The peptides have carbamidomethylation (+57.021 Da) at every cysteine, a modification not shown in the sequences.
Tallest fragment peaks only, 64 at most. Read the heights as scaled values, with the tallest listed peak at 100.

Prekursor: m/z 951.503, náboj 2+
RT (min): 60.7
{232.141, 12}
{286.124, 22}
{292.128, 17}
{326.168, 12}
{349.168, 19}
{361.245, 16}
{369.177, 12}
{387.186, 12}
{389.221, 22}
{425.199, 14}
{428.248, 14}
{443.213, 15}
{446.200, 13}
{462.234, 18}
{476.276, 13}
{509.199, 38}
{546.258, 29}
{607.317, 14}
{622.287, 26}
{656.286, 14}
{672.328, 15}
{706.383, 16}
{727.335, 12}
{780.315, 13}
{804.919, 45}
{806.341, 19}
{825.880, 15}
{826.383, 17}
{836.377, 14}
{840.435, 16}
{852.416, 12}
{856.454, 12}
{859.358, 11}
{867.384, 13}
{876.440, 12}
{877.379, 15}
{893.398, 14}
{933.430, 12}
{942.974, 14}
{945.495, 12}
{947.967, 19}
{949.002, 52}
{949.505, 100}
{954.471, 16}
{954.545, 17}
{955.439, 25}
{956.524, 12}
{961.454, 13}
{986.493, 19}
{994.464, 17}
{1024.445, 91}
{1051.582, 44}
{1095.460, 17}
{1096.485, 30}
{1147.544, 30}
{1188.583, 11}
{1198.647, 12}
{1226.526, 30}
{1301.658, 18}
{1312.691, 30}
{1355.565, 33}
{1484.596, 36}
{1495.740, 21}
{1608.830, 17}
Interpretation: LETFVNFPIHDLDLTK
Conf.: 90%
Mods: none | Elemental formula: C89H136N20O26 | Theoretical neutral mass: 1900.9935 Da | Explained intensity: 9% | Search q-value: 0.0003 | Measured neutral mass: 1900.991 Da | Order not shown by the fragments: L1-F4, N6-F7, P8-L12, L14-K16
Ion assignments:
326.168: b3-H2O
361.245: y3
476.276: y4
706.383: y12++
1051.582: y9
1312.691: y11
Further peaks fit a co-eluting peptide: YQIGPDQIEALYQYAK, charge 2, m/z 950.48; its peaks: b2 292.128, b4 462.234, y7 856.454, y13 1495.740, y14 1608.830

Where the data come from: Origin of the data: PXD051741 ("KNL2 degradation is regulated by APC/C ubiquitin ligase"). Sample origin: Arabidopsis thaliana. The sample: extract: IgG bead affinity purification, in-gel tryptic digest. Protein digestion was performed with trypsin. Instrument used: maXis.